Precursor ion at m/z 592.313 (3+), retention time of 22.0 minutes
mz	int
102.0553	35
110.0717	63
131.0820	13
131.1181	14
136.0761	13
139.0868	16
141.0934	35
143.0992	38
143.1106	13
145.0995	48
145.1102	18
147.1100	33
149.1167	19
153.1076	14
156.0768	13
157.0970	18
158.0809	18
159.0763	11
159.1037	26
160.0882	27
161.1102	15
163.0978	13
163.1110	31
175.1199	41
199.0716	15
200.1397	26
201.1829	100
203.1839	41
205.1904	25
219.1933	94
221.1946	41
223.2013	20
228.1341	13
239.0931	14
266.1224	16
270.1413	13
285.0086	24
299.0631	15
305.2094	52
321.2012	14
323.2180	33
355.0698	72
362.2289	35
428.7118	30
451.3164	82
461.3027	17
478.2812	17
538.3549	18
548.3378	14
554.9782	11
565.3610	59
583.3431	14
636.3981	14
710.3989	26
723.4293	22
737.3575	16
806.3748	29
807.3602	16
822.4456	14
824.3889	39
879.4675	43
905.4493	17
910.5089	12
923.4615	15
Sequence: NIIHGSDSVESANK(itraq8) (confident, 99%)
Modifications: an iTRAQ 8-plex tag on K14
Formula: C67[13C]7H123N22[15N]O27
Calculated monoisotopic mass: 1773.9164 Da
Bonds covered: 9 of 13
Measured neutral mass: 1773.917 Da
Residues whose order the peaks leave open: N1-I2, I3-H4, G5-D7
Assigned peaks: 102.0553 [imm(E)], 110.0717 [imm(H)], 200.1397 [a2], 228.1341 [b2], 451.3164 [y1], 478.2812 [b4], 548.3378 [y2-NH3], 565.3610 [y2], 636.3981 [y3], 723.4293 [y4], 737.3575 [b7], 806.3748 [b8-H2O], 807.3602 [b8-NH3], 824.3889 [b8], 905.4493 [b9-H2O], 923.4615 [b9]

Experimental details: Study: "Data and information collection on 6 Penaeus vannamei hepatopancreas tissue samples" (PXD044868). Species sampled: Penaeus vannamei. Experimental condition: material: hepatopancreas; treatment: white spot syndrome virus infection; time: 12 h post infection. Protease: trypsin. Recorded on Q Exactive HF.